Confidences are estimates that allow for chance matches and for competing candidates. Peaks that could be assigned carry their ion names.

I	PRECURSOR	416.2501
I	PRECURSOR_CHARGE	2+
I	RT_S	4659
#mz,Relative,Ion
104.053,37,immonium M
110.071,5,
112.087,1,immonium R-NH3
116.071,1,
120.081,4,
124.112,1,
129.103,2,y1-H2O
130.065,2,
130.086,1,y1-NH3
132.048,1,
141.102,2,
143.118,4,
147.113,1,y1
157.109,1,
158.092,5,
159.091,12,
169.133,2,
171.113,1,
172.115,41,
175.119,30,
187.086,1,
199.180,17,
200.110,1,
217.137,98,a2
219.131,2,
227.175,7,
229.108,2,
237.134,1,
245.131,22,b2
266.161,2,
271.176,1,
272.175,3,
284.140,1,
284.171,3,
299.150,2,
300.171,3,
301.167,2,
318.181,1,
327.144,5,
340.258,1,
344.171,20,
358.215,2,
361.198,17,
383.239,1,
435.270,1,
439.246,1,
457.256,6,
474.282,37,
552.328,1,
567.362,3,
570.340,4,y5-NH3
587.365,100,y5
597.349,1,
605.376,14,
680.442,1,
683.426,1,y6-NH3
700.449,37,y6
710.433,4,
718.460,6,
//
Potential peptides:
1. MLRGNLK, probability 0.25
2. GRSRLSR, probability 0.10
Another sequence also explains some of the peaks.
Precursor neutral mass: 830.486 Da

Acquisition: Sample species: Homo sapiens. Recorded for this sample: strain: VCaP; material: prostate cancer cell line. The enzyme used for digestion was trypsin. How were the spectra acquired? On Q Exactive Plus, using HCD.